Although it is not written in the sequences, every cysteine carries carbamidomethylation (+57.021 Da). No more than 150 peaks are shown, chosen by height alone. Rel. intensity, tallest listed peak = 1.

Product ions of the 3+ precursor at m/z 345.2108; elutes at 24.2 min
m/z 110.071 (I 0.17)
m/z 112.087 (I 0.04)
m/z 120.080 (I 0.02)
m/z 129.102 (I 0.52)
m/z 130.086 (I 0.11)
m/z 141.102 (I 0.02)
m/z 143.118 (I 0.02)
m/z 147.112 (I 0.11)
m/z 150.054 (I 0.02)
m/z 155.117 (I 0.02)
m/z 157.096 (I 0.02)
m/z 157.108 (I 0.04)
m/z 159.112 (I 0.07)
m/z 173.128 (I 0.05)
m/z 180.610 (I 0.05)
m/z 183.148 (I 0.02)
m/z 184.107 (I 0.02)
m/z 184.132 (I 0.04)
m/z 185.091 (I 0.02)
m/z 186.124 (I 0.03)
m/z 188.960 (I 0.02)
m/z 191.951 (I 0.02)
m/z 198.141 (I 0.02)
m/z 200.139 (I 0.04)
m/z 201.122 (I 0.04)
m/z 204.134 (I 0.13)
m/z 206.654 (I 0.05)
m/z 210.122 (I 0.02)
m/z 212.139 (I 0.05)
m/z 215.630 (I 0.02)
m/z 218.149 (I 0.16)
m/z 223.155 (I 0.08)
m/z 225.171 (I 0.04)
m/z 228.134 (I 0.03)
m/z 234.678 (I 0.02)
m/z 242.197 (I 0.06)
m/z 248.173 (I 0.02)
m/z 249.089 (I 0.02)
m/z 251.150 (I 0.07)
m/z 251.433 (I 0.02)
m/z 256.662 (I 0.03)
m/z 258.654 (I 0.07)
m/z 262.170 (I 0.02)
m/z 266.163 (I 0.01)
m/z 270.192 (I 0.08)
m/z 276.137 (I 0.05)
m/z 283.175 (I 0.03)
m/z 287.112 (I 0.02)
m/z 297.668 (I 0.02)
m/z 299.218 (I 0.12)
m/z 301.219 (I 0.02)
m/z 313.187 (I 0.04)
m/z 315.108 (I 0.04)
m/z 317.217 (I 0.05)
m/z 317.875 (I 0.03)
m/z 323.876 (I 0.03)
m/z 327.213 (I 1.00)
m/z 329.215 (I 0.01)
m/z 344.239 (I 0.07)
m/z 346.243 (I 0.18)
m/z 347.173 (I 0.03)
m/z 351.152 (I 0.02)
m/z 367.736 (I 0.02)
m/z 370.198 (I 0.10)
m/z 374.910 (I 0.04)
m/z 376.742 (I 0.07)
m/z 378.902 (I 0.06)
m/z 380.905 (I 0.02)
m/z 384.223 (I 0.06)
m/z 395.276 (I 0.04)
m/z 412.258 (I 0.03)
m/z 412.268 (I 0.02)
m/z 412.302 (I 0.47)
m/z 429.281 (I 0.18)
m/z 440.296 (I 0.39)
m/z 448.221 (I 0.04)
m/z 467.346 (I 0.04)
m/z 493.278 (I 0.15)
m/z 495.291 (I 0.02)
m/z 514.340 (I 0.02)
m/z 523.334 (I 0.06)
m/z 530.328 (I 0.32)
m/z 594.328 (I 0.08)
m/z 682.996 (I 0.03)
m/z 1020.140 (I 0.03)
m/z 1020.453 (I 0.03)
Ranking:
1. RLGITM[Oxidation]KAK 99%
Mods: oxidation on M6 | Formula: C44H84N14O12S | Calculated monoisotopic mass: 1032.6114 Da | Species: Homo sapiens | Precursor neutral mass: 1032.611 Da | Order not shown by the fragments: R1-L2, M6-K7
Matched peaks:
  147.112 y1
  218.149 y2
  493.278 y4
  594.328 y5
  297.668 y5^2+
  270.192 b2
  327.213 b3
  440.296 b4
  129.102 y1-H2O
  130.086 y1-NH3
  200.139 y2-H2O
  201.122 y2-NH3
  329.215 y3-NH3
  429.281 y4-CH4SO
  530.328 y5-CH4SO
  212.139 b4-NH3^2+
  523.334 b5-H2O
  262.170 b5-H2O^2+
  242.197 a2
  299.218 a3
  412.302 a4
  323.876 prec-CH4SO^3+
  347.173 int. M[Oxidation]KA
  448.221 int. TM[Oxidation]KA
  112.087 imm. R-NH3

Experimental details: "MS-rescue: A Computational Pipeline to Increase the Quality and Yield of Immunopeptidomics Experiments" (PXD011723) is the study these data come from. Species sampled: Homo sapiens. Peptides analyzed as is, no protease digest. Tandem mass spectra were obtained on Orbitrap Fusion Lumos.